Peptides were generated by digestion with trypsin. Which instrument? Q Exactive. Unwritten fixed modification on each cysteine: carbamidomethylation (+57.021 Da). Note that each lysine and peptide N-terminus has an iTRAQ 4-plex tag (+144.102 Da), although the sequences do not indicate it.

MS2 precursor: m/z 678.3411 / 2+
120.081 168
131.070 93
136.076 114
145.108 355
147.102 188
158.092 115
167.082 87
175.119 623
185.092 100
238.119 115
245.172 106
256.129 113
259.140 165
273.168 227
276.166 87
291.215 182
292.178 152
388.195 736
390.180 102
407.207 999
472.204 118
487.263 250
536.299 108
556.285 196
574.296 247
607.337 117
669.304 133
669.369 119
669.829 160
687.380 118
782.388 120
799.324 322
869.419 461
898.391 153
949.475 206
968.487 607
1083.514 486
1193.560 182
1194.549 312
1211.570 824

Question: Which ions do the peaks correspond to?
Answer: y1 +R (175.119) | y2 +T (276.166) | y3 +M (407.207) | y5 +FN[+0.9840] (669.304) | y6 +I (782.388) | y7 +S (869.419) | y8 +V (968.487) | y9 +D (1083.514) | b1 +Q (273.168) | b2 +D (388.195) | b3 +V (487.263) | b4 +S (574.296) | b5 +I (687.380) | b7 +FN[+0.9840] (949.475) | y1-NH3 (158.092) | y2-NH3 (259.140) | y3-NH3 (390.180) | b4-H2O (556.285) | b5-H2O (669.369) | a1 (245.172) | parent-NH3 2+ (669.829) | F immonium (120.081) | whole tag (145.108)

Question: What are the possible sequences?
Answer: QDVSIFN[+0.9840]MTR (0.99)

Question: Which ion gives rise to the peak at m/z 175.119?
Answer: The annotation at m/z 175.119 is y1, which stands for the last residue (R), charge 1+.

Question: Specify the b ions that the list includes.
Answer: b1, b2, b3, b4, b5 and b7.

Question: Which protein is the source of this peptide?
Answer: Fructose-bisphosphate aldolase (Aldoart1, A6ZI46), residues 6 to 15.